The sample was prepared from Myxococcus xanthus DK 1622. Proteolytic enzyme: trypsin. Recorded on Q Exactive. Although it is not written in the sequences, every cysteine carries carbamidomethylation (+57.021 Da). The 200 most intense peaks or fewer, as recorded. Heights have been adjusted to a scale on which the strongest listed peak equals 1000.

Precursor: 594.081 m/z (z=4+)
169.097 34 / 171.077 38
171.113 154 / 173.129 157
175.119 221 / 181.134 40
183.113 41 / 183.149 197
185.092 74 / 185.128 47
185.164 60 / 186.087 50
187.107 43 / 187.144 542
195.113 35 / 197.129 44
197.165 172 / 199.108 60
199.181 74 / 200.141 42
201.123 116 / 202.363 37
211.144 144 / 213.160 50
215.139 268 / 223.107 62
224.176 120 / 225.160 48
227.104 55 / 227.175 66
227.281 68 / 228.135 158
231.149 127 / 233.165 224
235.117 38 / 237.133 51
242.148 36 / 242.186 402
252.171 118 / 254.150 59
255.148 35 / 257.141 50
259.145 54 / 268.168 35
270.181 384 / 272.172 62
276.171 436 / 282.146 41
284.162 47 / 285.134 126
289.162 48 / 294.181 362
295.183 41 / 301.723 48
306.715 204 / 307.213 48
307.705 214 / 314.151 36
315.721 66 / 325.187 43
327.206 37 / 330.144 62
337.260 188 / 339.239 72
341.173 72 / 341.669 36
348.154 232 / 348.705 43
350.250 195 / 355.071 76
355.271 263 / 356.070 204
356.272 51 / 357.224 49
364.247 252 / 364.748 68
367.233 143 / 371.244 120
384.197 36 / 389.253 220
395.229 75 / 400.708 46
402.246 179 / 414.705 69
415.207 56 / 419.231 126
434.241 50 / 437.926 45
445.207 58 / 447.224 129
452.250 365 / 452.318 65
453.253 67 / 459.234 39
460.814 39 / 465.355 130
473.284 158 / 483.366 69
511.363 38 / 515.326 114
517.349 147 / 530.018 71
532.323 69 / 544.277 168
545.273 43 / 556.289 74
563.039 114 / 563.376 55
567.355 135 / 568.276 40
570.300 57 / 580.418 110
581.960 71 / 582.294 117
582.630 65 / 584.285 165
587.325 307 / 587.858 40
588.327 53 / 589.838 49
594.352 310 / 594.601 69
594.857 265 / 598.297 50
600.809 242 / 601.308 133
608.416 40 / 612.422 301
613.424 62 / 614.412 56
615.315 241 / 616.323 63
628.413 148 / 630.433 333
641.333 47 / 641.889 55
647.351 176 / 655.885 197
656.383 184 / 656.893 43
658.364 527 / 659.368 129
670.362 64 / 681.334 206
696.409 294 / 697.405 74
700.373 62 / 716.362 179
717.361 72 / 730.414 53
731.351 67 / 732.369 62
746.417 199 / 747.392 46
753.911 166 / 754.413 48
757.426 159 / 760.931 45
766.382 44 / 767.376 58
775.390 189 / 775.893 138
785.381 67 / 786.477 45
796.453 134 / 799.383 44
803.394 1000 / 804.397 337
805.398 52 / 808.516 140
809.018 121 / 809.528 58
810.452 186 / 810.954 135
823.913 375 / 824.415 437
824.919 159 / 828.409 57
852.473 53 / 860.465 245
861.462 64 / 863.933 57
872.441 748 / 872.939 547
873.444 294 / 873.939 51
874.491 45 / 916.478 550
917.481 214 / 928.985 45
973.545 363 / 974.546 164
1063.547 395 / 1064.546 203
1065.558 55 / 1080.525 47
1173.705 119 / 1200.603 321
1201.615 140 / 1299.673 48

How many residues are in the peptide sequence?
20 residues.

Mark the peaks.
294.181 -> y_2, 395.229 -> y_3, 452.250 -> y_4, 615.315 -> y_5, 716.362 -> y_6, 803.394 -> y_7, 916.478 -> y_8, 1063.547 -> y_9, 1200.603 -> y_10, 600.809 -> y_10++, 1299.673 -> y_11, 775.390 -> y_13++, 823.913 -> y_14++, 872.441 -> y_15++, 581.960 -> y_15+++, 928.985 -> y_16++, 276.171 -> b_2, 389.253 -> b_3, 517.349 -> b_4, 630.433 -> b_5, 315.721 -> b_5++, 364.247 -> b_6++, 1173.705 -> b_10, 655.885 -> b_11++, 434.241 -> y_4-H2O, 785.381 -> y_7-H2O, 641.333 -> y_11-H2O++, 766.382 -> y_13-H2O++, 863.933 -> y_15-NH3++, 259.145 -> b_2-NH3, 371.244 -> b_3-H2O, 612.422 -> b_5-H2O, 306.715 -> b_5-H2O++, 282.146 -> int. PPS, 330.144 -> int. PSY-H2O, 339.239 -> int. KLP, 348.154 -> int. PSY, 355.271 -> int. LKL, 445.207 -> int. PPSY, 447.224 -> int. PSYV, 483.366 -> int. KLKL, 544.277 -> int. PPSYV, 584.285 -> int. PSYVH, 681.334 -> int. PPSYVH, 731.351 -> int. PSYVHF, 295.183 -> y_2 isotope, 356.272 -> int. LKL isotope, 364.748 -> b_6++ isotope, 453.253 -> y_4 isotope, 582.294 -> y_15+++ isotope, 582.630 -> y_15+++ 2nd isotope, 601.308 -> y_10++ isotope, 613.424 -> b_5-H2O isotope, 616.323 -> y_5 isotope, 656.383 -> b_11++ isotope, 717.361 -> y_6 isotope, 775.893 -> y_13++ isotope, 804.397 -> y_7 isotope, 805.398 -> y_7 2nd isotope, 824.415 -> y_14++ isotope, 824.919 -> y_14++ 2nd isotope, 872.939 -> y_15++ isotope, 873.444 -> y_15++ 2nd isotope, 873.939 -> y_15++ 3rd isotope, 917.481 -> y_8 isotope, 1064.546 -> y_9 isotope, 1065.558 -> y_9 2nd isotope, 1201.615 -> y_10 isotope

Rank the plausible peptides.
FKLKLPPSYVHFISTYGTFK
Confidence: 0.99

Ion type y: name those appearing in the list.
y2, y3, y4, y5, y6, y7, y8, y9, y10, y11, y13, y14, y15 and y16.

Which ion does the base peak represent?
m/z 803.394: y_7, the last 7 residues (STYGTFK), charge 1+.

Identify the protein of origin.
Knr4/Smi1-like domain-containing protein (MXAN_1627, Q1DBU4), residues 47 to 66.

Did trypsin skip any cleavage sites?
n = 2; after K2 and K4.